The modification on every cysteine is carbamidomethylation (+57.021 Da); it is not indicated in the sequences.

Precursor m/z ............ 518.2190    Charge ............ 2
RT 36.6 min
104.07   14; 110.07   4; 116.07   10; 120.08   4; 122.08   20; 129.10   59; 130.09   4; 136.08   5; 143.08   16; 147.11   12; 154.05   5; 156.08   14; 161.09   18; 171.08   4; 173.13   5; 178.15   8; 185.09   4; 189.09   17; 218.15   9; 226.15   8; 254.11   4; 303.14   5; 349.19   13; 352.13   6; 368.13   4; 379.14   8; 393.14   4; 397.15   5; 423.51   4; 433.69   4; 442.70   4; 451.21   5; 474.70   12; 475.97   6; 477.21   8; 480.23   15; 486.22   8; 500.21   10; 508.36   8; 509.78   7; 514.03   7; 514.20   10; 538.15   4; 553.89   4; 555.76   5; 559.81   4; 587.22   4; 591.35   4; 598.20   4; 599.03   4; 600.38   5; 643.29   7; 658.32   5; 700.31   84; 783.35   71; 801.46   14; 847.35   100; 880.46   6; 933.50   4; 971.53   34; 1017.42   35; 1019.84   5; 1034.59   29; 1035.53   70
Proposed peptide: STM(ox)GYMMAK, secure
Mods: oxidation on M3; Theoretical neutral mass: 1034.4235 Da; Precursor error: -0.1 ppm; Order not shown by the fragments: none
Peak labels:
m/z 129.10: y1-H2O
m/z 130.09: y1-NH3
m/z 136.08: imm Y
m/z 147.11: y1
m/z 161.09: a2
m/z 171.08: b2-H2O
m/z 189.09: b2
m/z 218.15: y2
m/z 349.19: y3
m/z 352.13: GYM internal
m/z 368.13: M(ox)GY internal
m/z 393.14: b4
m/z 442.70: y8-CH4SO++
m/z 474.70: y8++
m/z 480.23: y4
m/z 486.22: prec-CH4SO++
m/z 643.29: y5
m/z 700.31: y6
m/z 783.35: y7-CH4SO
m/z 847.35: y7

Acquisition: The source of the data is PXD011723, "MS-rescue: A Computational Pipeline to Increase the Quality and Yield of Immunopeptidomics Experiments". The sample was prepared from Homo sapiens. Sample preparation did not include digestion with a protease. Tandem mass spectra were obtained on Orbitrap Fusion Lumos.